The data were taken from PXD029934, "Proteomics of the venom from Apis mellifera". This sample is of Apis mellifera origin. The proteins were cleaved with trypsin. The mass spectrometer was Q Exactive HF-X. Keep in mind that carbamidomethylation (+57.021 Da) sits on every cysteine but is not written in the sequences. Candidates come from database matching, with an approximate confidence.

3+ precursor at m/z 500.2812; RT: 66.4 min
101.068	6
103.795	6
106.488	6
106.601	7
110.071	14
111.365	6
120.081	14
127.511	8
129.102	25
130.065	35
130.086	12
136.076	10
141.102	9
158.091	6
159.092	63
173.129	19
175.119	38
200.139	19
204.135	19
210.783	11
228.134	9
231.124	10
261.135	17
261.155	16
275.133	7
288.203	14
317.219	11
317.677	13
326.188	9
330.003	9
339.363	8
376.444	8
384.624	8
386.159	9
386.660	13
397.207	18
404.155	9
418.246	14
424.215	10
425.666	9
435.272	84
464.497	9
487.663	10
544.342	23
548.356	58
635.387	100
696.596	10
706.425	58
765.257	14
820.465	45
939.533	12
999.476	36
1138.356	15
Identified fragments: y1 +R (175.119) | y2 +L (288.203) | y3 +F (435.272) | y4 +L (548.356) | y5 +S (635.387) | y6 +A (706.425) | y7 +N (820.465) | b6²⁺ (397.207) | y1-NH3 (158.091) | y3-NH3 (418.246) | b7-NH3²⁺ (424.215) | NL-CO internal (200.139) | NL internal (228.134) | H immonium (110.071) | F immonium (120.081) | W immonium (159.092)
Assignment: KHNLWNASLFLR
Conf.: near certain, 99%
Modified residues: none | Elemental formula: C70H107N21O16 | Theoretical neutral mass: 1497.8205 Da | Mass error: +0.9 ppm | Cleavages seen: 7 of 11 | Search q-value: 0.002 | Source protein: Phospholipase A2 (LOC724436, A0A7M7LKE8) | Taxon: Apis mellifera | Order not fixed by the main ion series: K1-W5